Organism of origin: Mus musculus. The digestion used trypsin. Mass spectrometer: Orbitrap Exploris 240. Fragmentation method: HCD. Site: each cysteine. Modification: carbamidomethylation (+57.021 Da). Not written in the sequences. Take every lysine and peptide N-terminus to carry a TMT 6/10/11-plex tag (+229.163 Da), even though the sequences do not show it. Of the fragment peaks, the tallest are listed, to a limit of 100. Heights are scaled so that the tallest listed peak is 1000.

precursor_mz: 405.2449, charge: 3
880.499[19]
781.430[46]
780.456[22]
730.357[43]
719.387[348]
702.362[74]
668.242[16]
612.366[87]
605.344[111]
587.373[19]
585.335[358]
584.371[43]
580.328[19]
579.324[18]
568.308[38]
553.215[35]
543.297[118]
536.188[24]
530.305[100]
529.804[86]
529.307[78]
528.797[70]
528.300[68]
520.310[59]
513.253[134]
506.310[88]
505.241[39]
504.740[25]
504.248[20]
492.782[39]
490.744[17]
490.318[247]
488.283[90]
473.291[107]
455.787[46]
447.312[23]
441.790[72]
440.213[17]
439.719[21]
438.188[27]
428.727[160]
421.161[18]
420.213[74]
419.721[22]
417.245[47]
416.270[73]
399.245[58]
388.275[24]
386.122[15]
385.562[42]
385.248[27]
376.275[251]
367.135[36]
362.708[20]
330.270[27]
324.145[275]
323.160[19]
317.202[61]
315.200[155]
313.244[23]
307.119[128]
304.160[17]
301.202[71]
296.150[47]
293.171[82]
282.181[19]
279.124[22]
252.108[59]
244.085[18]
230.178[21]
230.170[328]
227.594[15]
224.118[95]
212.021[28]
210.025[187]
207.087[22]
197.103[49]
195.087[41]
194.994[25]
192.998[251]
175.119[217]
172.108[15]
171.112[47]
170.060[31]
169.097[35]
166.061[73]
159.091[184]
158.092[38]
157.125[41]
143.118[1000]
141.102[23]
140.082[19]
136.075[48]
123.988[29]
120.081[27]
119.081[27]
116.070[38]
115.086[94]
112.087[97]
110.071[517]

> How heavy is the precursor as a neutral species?
Neutral mass = 3 × (m/z − 1.00728) = 1212.713 Da.

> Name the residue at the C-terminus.
R (arginine).

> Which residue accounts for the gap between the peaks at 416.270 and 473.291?
Subtraction gives 57.021, which matches the residue mass of glycine (G) (57.021).

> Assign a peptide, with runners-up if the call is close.
SVGRPALER
Estimated probability: 0.99
Other contenders: none in contention

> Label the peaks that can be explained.
585.34 → y5
230.17 → whole tag
175.12 → y1
315.20 → b4^2+
473.29 → b3
112.09 → R-NH3 immonium
488.28 → y4
612.37 → b4-NH3
293.17 → y5^2+
416.27 → b2
317.20 → b1
520.31 → b8^2+
399.25 → b6^2+
417.25 → y3
455.79 → b7^2+
781.43 → y7-NH3
158.09 → y1-NH3
568.31 → y5-NH3
388.28 → a2
780.46 → b6-NH3
362.71 → y6-NH3^2+
880.50 → y8-NH3
304.16 → y2

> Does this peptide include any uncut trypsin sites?
Count: 0.